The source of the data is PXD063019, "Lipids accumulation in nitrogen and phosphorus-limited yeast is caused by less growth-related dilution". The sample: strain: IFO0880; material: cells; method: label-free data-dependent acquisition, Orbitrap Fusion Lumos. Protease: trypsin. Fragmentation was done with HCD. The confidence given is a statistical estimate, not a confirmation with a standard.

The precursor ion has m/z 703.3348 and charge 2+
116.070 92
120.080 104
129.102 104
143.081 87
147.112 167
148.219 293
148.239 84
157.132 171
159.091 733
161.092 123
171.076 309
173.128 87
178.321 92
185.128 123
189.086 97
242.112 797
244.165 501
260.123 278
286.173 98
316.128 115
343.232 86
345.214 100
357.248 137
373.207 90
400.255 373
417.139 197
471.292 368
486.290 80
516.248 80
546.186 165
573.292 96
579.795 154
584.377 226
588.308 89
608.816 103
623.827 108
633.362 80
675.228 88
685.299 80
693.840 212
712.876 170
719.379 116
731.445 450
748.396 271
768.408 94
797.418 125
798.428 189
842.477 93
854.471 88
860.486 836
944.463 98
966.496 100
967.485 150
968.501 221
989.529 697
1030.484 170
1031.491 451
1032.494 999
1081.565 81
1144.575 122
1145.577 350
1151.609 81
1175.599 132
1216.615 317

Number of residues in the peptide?
It contains 12 residues.

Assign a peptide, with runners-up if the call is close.
DDWEEFIAGPVK (very high)

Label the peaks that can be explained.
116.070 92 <unassigned>
120.080 104 <imm(F)>
129.102 104 <y1-H2O>
143.081 87 <unassigned>
147.112 167 <y1>
148.219 293 <unassigned>
148.239 84 <unassigned>
157.132 171 <unassigned>
159.091 733 <imm(W)>
161.092 123 <unassigned>
171.076 309 <unassigned>
173.128 87 <unassigned>
178.321 92 <unassigned>
185.128 123 <unassigned>
189.086 97 <unassigned>
242.112 797 <unassigned>
244.165 501 <unassigned>
260.123 278 <unassigned>
286.173 98 <unassigned>
316.128 115 <unassigned>
343.232 86 <y3>
345.214 100 <unassigned>
357.248 137 <unassigned>
373.207 90 <unassigned>
400.255 373 <y4>
417.139 197 <b3>
471.292 368 <y5>
486.290 80 <unassigned>
516.248 80 <unassigned>
546.186 165 <b4>
573.292 96 <unassigned>
579.795 154 <y10-NH3++>
584.377 226 <y6>
588.308 89 <y10++>
608.816 103 <unassigned>
623.827 108 <unassigned>
633.362 80 <unassigned>
675.228 88 <b5>
685.299 80 <unassigned>
693.840 212 <unassigned>
712.876 170 <unassigned>
719.379 116 <unassigned>
731.445 450 <y7>
748.396 271 <unassigned>
768.408 94 <unassigned>
797.418 125 <unassigned>
798.428 189 <unassigned>
842.477 93 <y8-H2O>
854.471 88 <unassigned>
860.486 836 <y8>
944.463 98 <unassigned>
966.496 100 <unassigned>
967.485 150 <unassigned>
968.501 221 <unassigned>
989.529 697 <y9>
1030.484 170 <unassigned>
1031.491 451 <unassigned>
1032.494 999 <unassigned>
1081.565 81 <unassigned>
1144.575 122 <unassigned>
1145.577 350 <unassigned>
1151.609 81 <unassigned>
1175.599 132 <y10>
1216.615 317 <unassigned>
Probable second peptide in the scan: STAISM[+15.9949]YFELPK/2 at m/z 701.85, with b2 189.086, y2 244.165, b3 260.123, y3 357.248, b4 373.207, y4 486.290, y5 633.362, y8 1030.484